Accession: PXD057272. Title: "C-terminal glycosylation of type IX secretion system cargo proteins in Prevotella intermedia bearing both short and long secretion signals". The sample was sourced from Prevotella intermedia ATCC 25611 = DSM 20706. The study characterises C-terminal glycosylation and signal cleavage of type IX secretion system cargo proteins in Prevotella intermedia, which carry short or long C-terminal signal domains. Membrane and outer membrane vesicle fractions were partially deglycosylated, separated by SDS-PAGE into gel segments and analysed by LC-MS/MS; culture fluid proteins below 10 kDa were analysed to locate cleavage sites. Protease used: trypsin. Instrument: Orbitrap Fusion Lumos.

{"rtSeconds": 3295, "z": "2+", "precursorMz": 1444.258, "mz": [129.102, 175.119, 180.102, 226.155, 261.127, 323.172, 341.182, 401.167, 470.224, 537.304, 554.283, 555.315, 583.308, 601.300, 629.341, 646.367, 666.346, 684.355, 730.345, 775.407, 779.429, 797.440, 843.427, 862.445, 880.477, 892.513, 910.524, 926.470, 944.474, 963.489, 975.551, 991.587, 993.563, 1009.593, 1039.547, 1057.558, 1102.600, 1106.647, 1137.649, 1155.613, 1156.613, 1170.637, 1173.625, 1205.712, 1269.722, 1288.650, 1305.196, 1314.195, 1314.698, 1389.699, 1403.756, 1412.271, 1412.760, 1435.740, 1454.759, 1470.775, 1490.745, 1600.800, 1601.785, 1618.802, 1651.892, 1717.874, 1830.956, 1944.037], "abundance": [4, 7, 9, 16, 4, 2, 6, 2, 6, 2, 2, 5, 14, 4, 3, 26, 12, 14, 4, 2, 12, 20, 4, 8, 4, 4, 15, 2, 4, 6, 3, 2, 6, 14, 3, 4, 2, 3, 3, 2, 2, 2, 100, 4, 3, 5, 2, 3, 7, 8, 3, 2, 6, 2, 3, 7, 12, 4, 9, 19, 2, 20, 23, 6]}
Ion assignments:
ion	m/z
y1	175.119
y5	646.367
y6	775.407
y7	862.445
y8	963.489
y10	1173.625
y11	1288.650
y12	1389.699
y13	1490.745
y14	1618.802
y15	1717.874
y16	1830.956
y17	1944.037
y23++	1314.195
b2	261.127
b5	601.300
b6	730.345
b7	843.427
b8	944.474
b9	1057.558
b10	1170.637
y5-NH3	629.341
y10-H2O	1155.613
y14-H2O	1600.800
y14-NH3	1601.785
y23-H2O++	1305.196
b5-CH4SO	537.304
b6-CH4SO	666.346
b7-CH4SO	779.429
b8-CH4SO	880.477
b8-H2O	926.470
b9-CH4SO	993.563
b9-H2O	1039.547
b10-CH4SO	1106.647
b11-CH4SO	1205.712
p-NH3++	1435.740
internal-PK	226.155
internal-PKD	341.182
internal-PKDE	470.224
internal-PKDEL	583.308
internal-PKDELT	684.355
y10-H2O isotope	1156.613
y23++ isotope	1314.698
Candidate: IM[Oxidation]PKDELTILVQTTDPLTSEPFNLR
Est. probability: 99%
Other contenders: none
Modified residues: oxidation on M2; Elemental formula: C128H211N31O42S; Calculated monoisotopic mass: 2886.5049 Da; Share of listed intensity explained: 78%; Backbone bonds with an ion: 17 of 24; Precursor neutral mass: 2886.501 Da; Residues whose order the peaks leave open: I1-M2, P3-D5, P16-L17, P21-L24